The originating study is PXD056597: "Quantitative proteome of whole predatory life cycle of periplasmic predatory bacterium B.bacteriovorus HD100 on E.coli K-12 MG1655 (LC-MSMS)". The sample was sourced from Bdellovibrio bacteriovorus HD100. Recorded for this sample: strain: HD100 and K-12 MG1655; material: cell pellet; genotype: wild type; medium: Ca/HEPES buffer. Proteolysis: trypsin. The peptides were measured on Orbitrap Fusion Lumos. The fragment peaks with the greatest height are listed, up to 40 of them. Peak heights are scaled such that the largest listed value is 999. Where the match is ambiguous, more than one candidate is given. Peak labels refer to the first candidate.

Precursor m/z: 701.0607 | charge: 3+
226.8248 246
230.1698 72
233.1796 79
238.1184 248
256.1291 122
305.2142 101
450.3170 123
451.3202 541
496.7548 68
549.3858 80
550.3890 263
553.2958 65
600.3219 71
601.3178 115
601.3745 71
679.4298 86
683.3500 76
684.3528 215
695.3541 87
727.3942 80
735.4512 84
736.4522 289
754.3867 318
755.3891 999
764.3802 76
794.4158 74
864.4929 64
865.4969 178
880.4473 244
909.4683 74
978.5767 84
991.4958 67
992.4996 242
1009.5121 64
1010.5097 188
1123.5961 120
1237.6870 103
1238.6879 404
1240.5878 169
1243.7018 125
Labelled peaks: {"y1 +K[TMTpro]": 451.32, "y2 +V": 550.39, "y3 +E": 679.43, "y4 +G": 736.45, "y5 +E": 865.50, "y6 +I": 978.58, "b3 +[TMTpro]-ESY": 684.35, "b4 +A": 755.39, "b6 +PG": 909.47, "b7 +T": 1010.51, "b8 +I": 1123.60, "b7-H2O": 992.50, "a4": 727.39, "int(PGT-H2O)": 238.12, "int(PGT)": 256.13, "whole tag": 305.21}
Candidate: [TMTpro]-ESYAPGTIIEGEVK[TMTpro] (99%)
Theoretical neutral mass: 2100.1600 Da
Bond coverage: 10 of 13
Organism: Bdellovibrio bacteriovorus
Measured neutral mass: 2100.160 Da
Stretches of unproven order: E1-Y3, P5-G6